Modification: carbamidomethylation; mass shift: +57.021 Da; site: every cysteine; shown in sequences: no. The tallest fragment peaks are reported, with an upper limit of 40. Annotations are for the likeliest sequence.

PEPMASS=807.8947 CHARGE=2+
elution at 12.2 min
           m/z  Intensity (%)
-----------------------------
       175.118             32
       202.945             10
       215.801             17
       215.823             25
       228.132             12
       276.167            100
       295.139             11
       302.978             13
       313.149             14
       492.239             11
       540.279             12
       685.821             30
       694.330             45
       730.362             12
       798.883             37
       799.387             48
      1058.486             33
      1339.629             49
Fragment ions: 175.118 is y1+, 276.167 is y2+, 492.239 is y4+, 694.330 is y13++, 228.132 is b3+, 540.279 is b6+, 1339.629 is b14+, 1058.486 is y10-NH3+, 685.821 is y13-NH3++, 798.883 is precursor-H2O++, 799.387 is precursor-NH3++, 295.139 is int. PSQ-H2O, 313.149 is int. PSQ
What it could be:
1. VGAPSQPGASDRSETR	90%
Modifications: none; Formula: C64H107N23O26; Monoisotopic mass: 1613.7758 Da; Mass error: -0.6 ppm; Share of listed intensity explained: 85%; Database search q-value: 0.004; From protein: Guanosine pentaphosphatase, also has exopolyphosphatase activity (gppA, Q0RCH1); Residues: 137-152; Protein's organism: Frankia alni; Precursor neutral mass: 1613.775 Da; Order not fixed by the main ion series: V1-A3, P4-Q6, P7-R12, S13-E14

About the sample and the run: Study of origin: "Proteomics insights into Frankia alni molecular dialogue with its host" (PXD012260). Sample: Frankia alni ACN14a. Conditions of this sample: strain: ACN14a. The proteins underwent trypsin digestion. The instrument was Q Exactive.